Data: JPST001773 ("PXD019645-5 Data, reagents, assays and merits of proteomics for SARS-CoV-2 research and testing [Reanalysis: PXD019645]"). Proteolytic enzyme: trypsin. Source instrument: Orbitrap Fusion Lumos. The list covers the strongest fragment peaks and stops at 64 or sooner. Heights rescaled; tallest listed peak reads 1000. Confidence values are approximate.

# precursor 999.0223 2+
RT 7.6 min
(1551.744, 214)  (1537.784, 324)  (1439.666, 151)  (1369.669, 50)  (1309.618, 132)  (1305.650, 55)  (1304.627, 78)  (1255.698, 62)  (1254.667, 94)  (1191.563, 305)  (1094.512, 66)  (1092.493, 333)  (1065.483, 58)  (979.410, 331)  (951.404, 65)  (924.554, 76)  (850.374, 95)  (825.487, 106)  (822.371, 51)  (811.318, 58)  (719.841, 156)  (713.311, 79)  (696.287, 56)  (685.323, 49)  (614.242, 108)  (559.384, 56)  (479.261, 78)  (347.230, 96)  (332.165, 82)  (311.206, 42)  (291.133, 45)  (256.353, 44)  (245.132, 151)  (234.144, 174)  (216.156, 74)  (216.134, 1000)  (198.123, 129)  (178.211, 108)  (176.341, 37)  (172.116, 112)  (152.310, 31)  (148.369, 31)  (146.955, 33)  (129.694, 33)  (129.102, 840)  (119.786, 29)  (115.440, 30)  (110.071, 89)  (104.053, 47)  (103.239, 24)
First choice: MISKPADSQDVHELVLSK (prob. 0.99)
Modified residues: none; Calculated mass: 1996.0299 Da; Precursor error: +0.1 ppm; Matched intensity: 59%; Backbone bonds with an ion: 12 of 17; Neutral mass: 1996.030 Da; Stretches of unproven order: M1-I2, P5-A6, S8-D10, S17-K18
Fragment annotation: imm. M (104.05), imm. H (110.07), y1-H2O+ (129.10), y2-H2O+ (216.13), y2+ (234.14), b2+ (245.13), b3+ (332.17), y3+ (347.23), int. VHEL (479.26), y5+ (559.38), int. PADSQD (614.24), b13++ (719.84), y7+ (825.49), y8+ (924.55), y11+ (1254.67), b12+ (1309.62), y12+ (1369.67), y14+ (1537.78), b14+ (1551.74)